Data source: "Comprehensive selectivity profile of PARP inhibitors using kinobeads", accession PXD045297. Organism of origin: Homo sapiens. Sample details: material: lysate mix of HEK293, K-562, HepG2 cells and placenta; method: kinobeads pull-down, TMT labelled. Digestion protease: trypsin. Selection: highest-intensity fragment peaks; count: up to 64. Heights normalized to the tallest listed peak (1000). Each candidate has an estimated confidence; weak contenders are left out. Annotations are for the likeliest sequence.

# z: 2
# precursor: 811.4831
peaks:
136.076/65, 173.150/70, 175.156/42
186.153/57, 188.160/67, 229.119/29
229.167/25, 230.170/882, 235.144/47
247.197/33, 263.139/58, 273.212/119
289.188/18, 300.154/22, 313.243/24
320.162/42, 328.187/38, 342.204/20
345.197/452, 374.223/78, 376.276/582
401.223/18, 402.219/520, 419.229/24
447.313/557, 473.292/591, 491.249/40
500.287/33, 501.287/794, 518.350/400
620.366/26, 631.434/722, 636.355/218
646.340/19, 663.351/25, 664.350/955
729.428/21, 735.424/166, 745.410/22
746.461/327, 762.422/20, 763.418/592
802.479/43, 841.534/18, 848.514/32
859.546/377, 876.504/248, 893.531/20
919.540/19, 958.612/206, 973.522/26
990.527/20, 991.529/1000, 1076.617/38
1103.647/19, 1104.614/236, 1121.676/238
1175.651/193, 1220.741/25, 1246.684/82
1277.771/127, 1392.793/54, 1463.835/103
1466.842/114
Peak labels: y1 +K[+229.1629] (376.276) | y2 +A (447.313) | y3 +A (518.350) | y4 +L (631.434) | y5 +D (746.461) | y6 +L (859.546) | y7 +V (958.612) | y8 +Y (1121.676) | y9 +V (1220.741) | y10 +G (1277.771) | b1 +[+229.1629]-D (345.197) | b2 +G (402.219) | b3 +V (501.287) | b4 +Y (664.350) | b5 +V (763.418) | b6 +L (876.504) | b7 +D (991.529) | b8 +L (1104.614) | b9 +A (1175.651) | b10 +A (1246.684) | y5-NH3 (729.428) | y6-H2O (841.534) | b4-H2O (646.340) | b5-H2O (745.410) | b7-H2O (973.522) | a2 (374.223) | a3 (473.292) | a4 (636.355) | a5 (735.424) | a6 (848.514) | a8 (1076.617) | precursor-H2O 2+ (802.479) | int. LD (229.119) | int. VY-CO (235.144) | int. VY (263.139) | int. DLA (300.154) | int. GVY (320.162) | int. VLD (328.187) | int. LDL (342.204) | int. GVYV (419.229) | int. YVLD (491.249) | Y immonium (136.076) | cleaved tag (230.170)
Match: [+229.1629]-DGVYVLDLAAK[+229.1629]
Conf.: almost certain
Elemental formula: C69[13C]8H126N14[15N]2O21 | Theoretical neutral mass: 1620.9493 Da | Error: +1.5 ppm | Intensity explained: 92% | Cleavages seen: 10 of 10 | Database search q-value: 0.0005 | Source protein: ATP-citrate synthase (ACLY, P53396) | Position in protein: 210-220 | Protein's organism: Homo sapiens | Measured neutral mass: 1620.952 Da | Order taken from the database: none